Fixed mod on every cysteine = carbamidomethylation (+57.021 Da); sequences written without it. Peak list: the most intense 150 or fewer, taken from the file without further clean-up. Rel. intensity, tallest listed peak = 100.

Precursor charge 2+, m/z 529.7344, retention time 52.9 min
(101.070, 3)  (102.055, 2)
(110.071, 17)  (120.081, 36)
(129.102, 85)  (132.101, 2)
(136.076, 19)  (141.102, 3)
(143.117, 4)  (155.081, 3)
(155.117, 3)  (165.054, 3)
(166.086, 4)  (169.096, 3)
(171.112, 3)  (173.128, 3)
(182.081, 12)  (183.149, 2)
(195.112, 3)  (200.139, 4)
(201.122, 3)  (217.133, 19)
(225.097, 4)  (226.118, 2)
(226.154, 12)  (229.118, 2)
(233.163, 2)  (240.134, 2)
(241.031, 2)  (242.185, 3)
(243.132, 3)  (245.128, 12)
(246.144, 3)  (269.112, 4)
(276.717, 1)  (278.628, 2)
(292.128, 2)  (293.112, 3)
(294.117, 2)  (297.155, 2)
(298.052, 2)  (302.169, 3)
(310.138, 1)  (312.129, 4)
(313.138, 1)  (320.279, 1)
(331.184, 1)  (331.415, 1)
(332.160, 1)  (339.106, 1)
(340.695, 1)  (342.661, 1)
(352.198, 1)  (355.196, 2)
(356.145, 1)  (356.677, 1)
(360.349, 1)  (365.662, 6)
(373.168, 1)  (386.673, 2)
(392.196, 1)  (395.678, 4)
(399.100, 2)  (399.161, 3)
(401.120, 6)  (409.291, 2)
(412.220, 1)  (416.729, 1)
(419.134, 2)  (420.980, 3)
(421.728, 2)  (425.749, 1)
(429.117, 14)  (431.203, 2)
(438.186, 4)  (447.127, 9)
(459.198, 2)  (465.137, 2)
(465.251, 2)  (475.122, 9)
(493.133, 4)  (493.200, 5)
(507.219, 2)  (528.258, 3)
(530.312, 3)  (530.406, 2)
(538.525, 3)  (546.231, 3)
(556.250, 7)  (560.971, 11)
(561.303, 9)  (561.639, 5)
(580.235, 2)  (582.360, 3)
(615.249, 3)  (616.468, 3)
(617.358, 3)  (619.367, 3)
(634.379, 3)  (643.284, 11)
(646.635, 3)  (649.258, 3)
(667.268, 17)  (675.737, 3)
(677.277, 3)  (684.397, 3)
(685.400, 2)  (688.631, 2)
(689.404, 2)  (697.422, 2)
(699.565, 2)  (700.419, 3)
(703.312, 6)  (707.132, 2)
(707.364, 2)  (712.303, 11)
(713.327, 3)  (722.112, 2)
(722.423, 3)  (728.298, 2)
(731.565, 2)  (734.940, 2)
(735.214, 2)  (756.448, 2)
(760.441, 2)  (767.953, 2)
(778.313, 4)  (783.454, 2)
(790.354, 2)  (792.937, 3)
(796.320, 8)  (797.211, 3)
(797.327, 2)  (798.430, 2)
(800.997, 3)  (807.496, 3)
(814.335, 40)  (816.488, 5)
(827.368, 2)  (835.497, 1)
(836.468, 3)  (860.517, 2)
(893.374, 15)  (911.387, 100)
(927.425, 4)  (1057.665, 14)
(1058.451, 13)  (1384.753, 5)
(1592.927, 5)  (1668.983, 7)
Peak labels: 182.081 y1, 269.112 y2, 356.145 y3, 493.200 y4, 580.235 y5, 667.268 y6, 814.335 y7, 911.387 y8, 245.128 b2, 392.196 b3, 703.312 b6, 790.354 b7, 395.678 b7 2+, 649.258 y6-H2O, 796.320 y7-H2O, 893.374 y8-H2O, 386.673 b7-H2O 2+, 217.133 a2, 1058.451 precursor, 225.097 internal SH, 294.117 internal SSH-H2O, 312.129 internal SSH, 332.160 internal PFS, 399.161 internal SSHS, 459.198 internal FSSH, 556.250 internal PFSSH, 643.284 internal PFSSHS, 110.071 imm(H), 120.081 imm(F), 136.076 imm(Y), 797.327 y7-H2O M+1
Top hit: FPFSSHSSY
Estimated confidence: 0.99
Intensity explained: 45%
Cleavages seen: 8 of 8
From protein: Probable G-protein coupled receptor 160 (GPR160, Q9UJ42)
Protein positions: 224-232
Neutral mass: 1057.454 Da
Order taken from the database: none

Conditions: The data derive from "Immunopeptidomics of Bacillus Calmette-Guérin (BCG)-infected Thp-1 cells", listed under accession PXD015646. The sample: organism: Homo sapiens infected with Mycobacterium bovis BCG; strain: THP-1; material: macrophage-like cells (PMA-differentiated); treatment: infection with BCG-GFP; extract: HLA class I-bound peptides (W6/32 immunoprecipitation); fraction: pooled even HPLC fractions. Enzyme: none (no digestion step). Mass spectrometer used: Orbitrap Fusion Lumos.